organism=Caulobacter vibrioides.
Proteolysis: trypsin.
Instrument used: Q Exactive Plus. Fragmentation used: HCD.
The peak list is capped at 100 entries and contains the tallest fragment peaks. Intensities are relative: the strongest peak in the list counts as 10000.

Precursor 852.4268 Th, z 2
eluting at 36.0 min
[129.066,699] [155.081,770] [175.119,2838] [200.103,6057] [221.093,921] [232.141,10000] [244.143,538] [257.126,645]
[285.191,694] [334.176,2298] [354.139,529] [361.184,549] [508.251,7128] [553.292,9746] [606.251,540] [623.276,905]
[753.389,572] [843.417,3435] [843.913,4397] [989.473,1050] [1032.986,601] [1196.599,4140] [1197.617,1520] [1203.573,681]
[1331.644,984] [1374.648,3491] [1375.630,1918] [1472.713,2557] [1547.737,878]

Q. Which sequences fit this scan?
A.
1) GAALGNDVNLRDFEGR, probability 99%

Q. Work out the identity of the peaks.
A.
* 175.119 = y(1)+
* 232.141 = y(2)+
* 361.184 = y(3)+
* 508.251 = y(4)+
* 623.276 = y(5)+
* 553.292 = y(9)++
* 129.066 = b(2)+
* 200.103 = b(3)+
* 1196.599 = b(12)+
* 1472.713 = b(14)+
* 606.251 = y(5)-NH3+
* 989.473 = y(8)-NH3+
* 1203.573 = y(10)-NH3+
* 1374.648 = y(12)-NH3+
* 843.417 = precursor-H2O++
* 843.913 = precursor-NH3++

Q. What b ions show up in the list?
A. b2, b3, b12 and b14.